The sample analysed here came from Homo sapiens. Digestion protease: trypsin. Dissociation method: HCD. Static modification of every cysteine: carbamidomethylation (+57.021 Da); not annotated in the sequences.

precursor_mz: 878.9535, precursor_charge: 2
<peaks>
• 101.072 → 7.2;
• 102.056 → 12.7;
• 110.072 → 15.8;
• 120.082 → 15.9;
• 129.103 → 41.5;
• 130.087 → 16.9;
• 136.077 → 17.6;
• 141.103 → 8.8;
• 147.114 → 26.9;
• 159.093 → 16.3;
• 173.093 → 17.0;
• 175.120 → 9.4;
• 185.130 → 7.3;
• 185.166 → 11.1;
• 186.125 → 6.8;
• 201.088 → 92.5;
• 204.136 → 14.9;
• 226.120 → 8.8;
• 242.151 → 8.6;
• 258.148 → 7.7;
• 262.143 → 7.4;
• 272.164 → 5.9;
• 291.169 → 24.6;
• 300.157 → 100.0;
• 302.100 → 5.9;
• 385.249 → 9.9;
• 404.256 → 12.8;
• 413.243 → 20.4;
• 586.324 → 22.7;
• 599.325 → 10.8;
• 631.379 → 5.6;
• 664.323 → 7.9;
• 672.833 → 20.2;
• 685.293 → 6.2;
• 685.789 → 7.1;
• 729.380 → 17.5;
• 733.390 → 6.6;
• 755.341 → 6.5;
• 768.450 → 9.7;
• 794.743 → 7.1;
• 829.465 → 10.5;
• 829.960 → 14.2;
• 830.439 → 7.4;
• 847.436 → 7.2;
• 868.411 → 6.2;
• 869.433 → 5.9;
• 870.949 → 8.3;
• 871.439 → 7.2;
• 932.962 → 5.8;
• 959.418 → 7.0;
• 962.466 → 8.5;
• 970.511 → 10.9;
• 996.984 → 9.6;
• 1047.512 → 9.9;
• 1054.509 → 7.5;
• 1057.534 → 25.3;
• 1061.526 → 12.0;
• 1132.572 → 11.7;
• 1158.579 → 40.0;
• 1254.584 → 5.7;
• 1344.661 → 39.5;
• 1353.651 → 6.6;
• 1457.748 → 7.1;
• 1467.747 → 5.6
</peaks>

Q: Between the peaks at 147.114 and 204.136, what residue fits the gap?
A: The gap equals 57.022 and corresponds to glycine (G), which has a residue mass of 57.021.

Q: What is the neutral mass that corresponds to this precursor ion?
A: It comes to 1755.892 Da, via (m/z − 1.00728) × 2.

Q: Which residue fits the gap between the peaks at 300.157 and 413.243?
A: The separation is 113.086, consistent with leucine or isoleucine (L/I) at residue mass 113.084.

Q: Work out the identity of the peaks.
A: 300.16 b3, 201.09 b2, 129.10 y1-H2O, 1158.58 y11, 1344.66 y12, 147.11 y1, 1057.53 y10, 291.17 y3, 413.24 b4, 672.83 y12++, 729.38 y13++, 173.09 a2, 130.09 y1-NH3, 159.09 Imm-W, 110.07 Imm-H, 204.14 y2, 404.26 y4, 102.06 Imm-E, 970.51 y9, 599.33 b5, 385.25 a4, 768.45 y7, 664.32 y12-NH3++, 258.15 int(LSG), 101.07 Imm-Q, 1457.75 y13, 186.13 y2-H2O, 1353.65 b12, 272.16 a3, 1254.58 b11, 631.38 y6

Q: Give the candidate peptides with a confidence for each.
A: AEVIWTSSDHQVLSGK
Probability: 0.99

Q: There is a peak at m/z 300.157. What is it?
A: For m/z 300.157, the assignment is b3: the first 3 residues (AEV), charge 1+.

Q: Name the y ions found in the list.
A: y1, y2, y3, y4, y6, y7, y9, y10, y11, y12 and y13.

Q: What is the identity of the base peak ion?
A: The ion b3 gives the peak at m/z 300.157; it corresponds to the first 3 residues (AEV), charge 1+.

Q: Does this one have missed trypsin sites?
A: No site was missed.